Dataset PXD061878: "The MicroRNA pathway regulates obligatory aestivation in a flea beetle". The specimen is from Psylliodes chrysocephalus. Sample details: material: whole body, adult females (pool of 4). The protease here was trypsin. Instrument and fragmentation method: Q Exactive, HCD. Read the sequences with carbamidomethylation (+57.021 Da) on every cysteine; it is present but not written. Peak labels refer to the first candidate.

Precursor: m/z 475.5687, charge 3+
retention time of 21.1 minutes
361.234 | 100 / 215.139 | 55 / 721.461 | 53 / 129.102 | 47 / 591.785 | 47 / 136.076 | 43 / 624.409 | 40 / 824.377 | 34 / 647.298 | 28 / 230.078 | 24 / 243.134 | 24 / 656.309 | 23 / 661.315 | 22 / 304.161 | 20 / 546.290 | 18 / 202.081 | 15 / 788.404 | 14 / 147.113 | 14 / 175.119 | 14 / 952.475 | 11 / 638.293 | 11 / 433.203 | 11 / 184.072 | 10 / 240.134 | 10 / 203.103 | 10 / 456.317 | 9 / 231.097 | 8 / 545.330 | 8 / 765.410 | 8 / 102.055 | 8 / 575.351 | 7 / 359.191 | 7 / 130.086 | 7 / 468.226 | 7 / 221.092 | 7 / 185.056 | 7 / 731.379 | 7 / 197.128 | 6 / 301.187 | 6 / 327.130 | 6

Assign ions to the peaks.
102.055 -> imm. E, 136.076 -> imm. Y, 175.119 -> y1, 203.103 -> int ET-CO, 215.139 -> a2, 231.097 -> int ET, 243.134 -> b2, 304.161 -> y2, 359.191 -> int TEK, 433.203 -> y3, 468.226 -> y7-NH3^2+, 546.290 -> y4, 591.785 -> y9^2+, 647.298 -> y10-H2O^2+, 656.309 -> y10^2+, 661.315 -> y5, 824.377 -> y6, 952.475 -> y7

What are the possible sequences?
LETEKYDLEER
Estimated probability: 99%
Probable co-eluting peptide: NDPPAPVIK (2+), giving 147.113 -> y1, 230.078 -> b2, 327.130 -> b3, 456.317 -> y4, 624.409 -> y6, 721.461 -> y7